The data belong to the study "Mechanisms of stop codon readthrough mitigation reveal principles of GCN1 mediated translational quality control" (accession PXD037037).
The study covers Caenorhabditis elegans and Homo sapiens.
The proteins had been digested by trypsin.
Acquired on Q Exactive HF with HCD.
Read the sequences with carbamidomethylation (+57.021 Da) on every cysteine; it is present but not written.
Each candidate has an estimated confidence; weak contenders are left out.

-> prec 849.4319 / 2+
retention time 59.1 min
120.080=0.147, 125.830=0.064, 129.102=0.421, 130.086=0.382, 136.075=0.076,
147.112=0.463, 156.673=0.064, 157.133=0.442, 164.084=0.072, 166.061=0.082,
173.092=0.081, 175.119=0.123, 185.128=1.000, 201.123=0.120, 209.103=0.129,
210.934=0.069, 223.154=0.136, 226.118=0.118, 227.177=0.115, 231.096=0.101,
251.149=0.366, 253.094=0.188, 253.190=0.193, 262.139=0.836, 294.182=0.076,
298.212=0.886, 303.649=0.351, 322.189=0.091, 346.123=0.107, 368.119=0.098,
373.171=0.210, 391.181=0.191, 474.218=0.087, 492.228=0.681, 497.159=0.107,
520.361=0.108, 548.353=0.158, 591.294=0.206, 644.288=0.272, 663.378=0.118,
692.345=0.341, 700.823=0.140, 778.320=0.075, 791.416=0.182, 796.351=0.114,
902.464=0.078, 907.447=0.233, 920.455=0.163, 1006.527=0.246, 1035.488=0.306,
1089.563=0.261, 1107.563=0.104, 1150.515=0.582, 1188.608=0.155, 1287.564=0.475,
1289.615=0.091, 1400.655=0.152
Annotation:
129.102,y1-H2O
130.086,y1-NH3
147.112,y1
157.133,a2
185.128,b2
201.123,int. VT
223.154,int. LH-CO
227.177,int. LI
231.096,int. TE
251.149,int. LH
253.094,int. HD
262.139,y2
298.212,b3
346.123,int. TED
368.119,int. HDD
373.171,y3-H2O
391.181,y3
474.218,y4-H2O
492.228,y4
497.159,int. HDDE
520.361,a5
548.353,b5
591.294,y5
644.288,y11 2+
663.378,b6
692.345,y6
700.823,y12 2+
791.416,y7
907.447,b8
920.455,y8
1006.527,b9
1035.488,y9
1089.563,b10-H2O
1107.563,b10
1150.515,y10
1188.608,b11-H2O
1287.564,y11
1400.655,y12
Proposed peptide: ALILHDDEVTVTEDK
Confidence: secure
Modifications: none
Formula: C73H120N18O28
Monoisotopic mass: 1696.8519 Da
Precursor error: -1.6 ppm
Matched intensity: 84%
Backbone bonds with an ion: 13 of 14
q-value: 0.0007
Taxon: Homo sapiens
Neutral mass: 1696.849 Da
Peptide ends: one end was not made by the enzyme